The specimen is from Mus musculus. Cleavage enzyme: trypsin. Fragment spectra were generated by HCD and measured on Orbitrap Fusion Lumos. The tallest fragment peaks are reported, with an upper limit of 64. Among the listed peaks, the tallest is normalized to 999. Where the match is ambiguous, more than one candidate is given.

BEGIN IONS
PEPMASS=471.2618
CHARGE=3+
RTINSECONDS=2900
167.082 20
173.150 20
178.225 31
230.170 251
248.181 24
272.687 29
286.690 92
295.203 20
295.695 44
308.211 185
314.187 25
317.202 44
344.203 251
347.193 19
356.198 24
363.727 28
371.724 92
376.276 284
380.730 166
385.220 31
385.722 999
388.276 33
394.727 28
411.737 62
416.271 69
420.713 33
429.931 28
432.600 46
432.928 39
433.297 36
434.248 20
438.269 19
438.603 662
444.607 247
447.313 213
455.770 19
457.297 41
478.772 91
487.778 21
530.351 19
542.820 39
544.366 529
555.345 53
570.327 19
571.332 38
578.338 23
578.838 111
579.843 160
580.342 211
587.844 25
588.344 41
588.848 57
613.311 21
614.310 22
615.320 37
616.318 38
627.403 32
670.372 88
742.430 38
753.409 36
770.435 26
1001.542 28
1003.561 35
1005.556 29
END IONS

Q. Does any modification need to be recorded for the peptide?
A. Yes; a TMT 6/10/11-plex tag on the N-terminus, phosphorylation on T5 and a TMT 6/10/11-plex tag on K8.

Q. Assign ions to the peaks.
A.
- whole tag, 230.170
- y3^2, 272.687
- b3^2, 286.690
- b1, 317.202
- b4^2, 344.203
- y1, 376.276
- b5-98^2, 385.722
- a2, 388.276
- b2, 416.271
- b6-98^2, 434.248
- p-98^3, 438.603
- y2, 447.313
- y3, 544.366
- b3-17, 555.345
- y4-98, 627.403
- b4-17, 670.372
- y5-98, 742.430
- b5-98, 770.435

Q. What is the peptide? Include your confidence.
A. (tmt)-SVRDT(ph)PAK(tmt)
Certainty: 99%